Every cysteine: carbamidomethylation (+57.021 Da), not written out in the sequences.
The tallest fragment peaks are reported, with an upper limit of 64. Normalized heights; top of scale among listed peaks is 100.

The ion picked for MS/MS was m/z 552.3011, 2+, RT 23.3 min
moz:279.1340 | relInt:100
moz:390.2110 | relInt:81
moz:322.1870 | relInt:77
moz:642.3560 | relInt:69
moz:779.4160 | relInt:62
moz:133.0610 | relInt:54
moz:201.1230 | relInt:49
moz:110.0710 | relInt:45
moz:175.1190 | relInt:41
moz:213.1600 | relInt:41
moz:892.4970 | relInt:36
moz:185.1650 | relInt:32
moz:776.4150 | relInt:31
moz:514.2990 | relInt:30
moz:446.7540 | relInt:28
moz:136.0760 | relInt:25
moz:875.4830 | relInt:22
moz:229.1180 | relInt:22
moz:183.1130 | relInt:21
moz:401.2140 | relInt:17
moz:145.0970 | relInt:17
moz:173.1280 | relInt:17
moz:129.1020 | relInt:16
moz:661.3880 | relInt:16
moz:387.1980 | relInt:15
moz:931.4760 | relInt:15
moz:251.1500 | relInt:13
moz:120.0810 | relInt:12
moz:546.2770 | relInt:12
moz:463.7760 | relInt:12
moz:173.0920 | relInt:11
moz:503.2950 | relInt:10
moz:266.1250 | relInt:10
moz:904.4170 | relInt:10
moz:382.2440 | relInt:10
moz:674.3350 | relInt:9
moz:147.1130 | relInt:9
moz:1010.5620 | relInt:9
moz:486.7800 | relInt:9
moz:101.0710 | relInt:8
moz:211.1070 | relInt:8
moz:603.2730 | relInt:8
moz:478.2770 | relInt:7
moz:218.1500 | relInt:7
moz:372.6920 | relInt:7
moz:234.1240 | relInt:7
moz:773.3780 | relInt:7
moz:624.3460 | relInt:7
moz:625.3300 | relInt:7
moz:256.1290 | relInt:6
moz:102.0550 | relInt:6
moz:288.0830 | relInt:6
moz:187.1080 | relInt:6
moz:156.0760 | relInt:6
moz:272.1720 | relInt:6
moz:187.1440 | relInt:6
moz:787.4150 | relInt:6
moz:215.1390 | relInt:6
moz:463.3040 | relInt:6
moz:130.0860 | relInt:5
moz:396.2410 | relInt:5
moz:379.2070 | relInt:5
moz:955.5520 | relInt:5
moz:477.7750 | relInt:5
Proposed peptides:
- EVVDGTLTAAK (99%)
Mods: none | Formula: C47H82N12O18 | Error: +0.6 ppm | Share of listed intensity explained: 15% | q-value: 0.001 | Source protein: Possible lipid carrier protein or keto acyl-CoA thiolase (Rv0914c, I6XWJ8) | Protein positions: 32-42 | Species: Mycobacterium tuberculosis | Precursor neutral mass: 1102.588 Da | Residues whose order the peaks leave open: E1-V2, G5-A9
Fragment assignments:
* 102.0550 = a1
* 129.1020 = y1-H2O
* 130.0860 = y1-NH3
* 147.1130 = y1
* 201.1230 = a2
* 211.1070 = b2-H2O
* 218.1500 = y2
* 229.1180 = b2
* 661.3880 = y7
* 776.4150 = y8
* 875.4830 = y9

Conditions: Species in the dataset: Homo sapiens and Mycobacterium tuberculosis H37Rv. The sample: material: exhaled breath condensate; extract: total protein, trypsin digest. Proteins were subjected to digestion with trypsin. Spectrometer: Q Exactive HF-X.